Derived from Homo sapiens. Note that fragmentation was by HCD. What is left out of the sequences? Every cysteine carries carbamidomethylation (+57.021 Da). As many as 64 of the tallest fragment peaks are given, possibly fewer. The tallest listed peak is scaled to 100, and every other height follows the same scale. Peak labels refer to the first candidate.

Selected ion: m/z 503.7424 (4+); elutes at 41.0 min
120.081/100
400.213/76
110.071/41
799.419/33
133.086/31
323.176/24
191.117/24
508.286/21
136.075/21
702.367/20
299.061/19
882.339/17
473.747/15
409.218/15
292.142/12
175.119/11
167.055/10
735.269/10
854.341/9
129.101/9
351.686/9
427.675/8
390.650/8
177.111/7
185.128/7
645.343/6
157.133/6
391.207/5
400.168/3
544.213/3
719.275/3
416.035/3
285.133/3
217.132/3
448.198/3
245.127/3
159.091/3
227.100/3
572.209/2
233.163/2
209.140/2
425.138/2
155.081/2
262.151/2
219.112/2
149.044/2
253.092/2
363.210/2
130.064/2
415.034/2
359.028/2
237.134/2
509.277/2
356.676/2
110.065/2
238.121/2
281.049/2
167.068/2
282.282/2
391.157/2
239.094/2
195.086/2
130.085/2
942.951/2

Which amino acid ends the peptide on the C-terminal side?
It is arginine (R).

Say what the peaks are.
ion	m/z
y1	175.119
y2	262.151
y3	409.218
y4	508.286
y5	645.343
y5²⁺	323.176
y6	702.367
y6²⁺	351.686
y7	799.419
y7²⁺	400.213
y8²⁺	473.747
b3	448.198
b6	735.269
b7	882.339
y2-NH3	245.127
y3-H2O	391.207
a7	854.341
int(PG)	155.081
int(LA-CO)	157.133
int(LA)	185.128
int(AF-CO)	191.117
int(GH)	195.086
int(HV-CO)	209.140
int(AF)	219.112
int(HV)	237.134
int(HD)	253.092
int(FH)	285.133
int(PGH)	292.142
int(HDDG)	425.138
imm(H)	110.071
imm(F)	120.081
imm(Y)	136.075

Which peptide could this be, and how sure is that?
YFHDDGFLAFPGHVFSR
P(correct): 99%